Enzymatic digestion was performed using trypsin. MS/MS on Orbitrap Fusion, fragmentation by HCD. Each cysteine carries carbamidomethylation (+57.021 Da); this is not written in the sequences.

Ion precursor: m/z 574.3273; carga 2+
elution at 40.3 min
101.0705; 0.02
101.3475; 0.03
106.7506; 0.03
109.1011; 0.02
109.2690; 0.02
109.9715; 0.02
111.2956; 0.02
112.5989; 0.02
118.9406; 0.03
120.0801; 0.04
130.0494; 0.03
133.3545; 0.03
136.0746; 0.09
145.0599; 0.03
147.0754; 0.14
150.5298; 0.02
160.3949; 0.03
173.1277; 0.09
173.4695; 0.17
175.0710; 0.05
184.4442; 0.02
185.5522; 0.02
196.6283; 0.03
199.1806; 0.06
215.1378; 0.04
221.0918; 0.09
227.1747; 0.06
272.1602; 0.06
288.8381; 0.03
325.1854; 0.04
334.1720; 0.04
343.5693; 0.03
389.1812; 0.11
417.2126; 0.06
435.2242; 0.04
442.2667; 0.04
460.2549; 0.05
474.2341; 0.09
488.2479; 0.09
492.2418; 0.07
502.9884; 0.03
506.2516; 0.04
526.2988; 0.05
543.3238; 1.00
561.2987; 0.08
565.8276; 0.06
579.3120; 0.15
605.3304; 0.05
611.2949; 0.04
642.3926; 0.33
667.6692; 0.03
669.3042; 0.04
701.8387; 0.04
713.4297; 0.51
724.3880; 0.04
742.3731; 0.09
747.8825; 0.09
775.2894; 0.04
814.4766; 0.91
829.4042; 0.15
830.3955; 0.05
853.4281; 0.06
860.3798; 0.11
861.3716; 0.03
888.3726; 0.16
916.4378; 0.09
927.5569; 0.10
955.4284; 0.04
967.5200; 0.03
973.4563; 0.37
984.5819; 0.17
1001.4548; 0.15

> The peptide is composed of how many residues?
11 residues long.

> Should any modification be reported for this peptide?
No, there is none to report.

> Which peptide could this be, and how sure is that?
YGITAVPTLGR
Confidence: high, 99%

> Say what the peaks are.
- 543.3238: y5+
- 642.3926: y6+
- 713.4297: y7+
- 814.4766: y8+
- 927.5569: y9+
- 984.5819: y10+
- 221.0918: b2+
- 334.1720: b3+
- 435.2242: b4+
- 605.3304: b6+
- 526.2988: y5-NH3+
- 417.2126: b4-H2O+
- 488.2479: b5-H2O+
- 215.1378: int(IT)
- 272.1602: int(GIT)
- 136.0746: imm(Y)

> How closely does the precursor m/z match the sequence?
Since the calculated m/z is 574.3271, the error works out to +0.3 ppm.

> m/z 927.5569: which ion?
m/z 927.5569 is assigned as y9+, that is, the last 9 residues (ITAVPTLGR), charge 1+.

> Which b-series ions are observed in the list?
b2, b3, b4 and b6.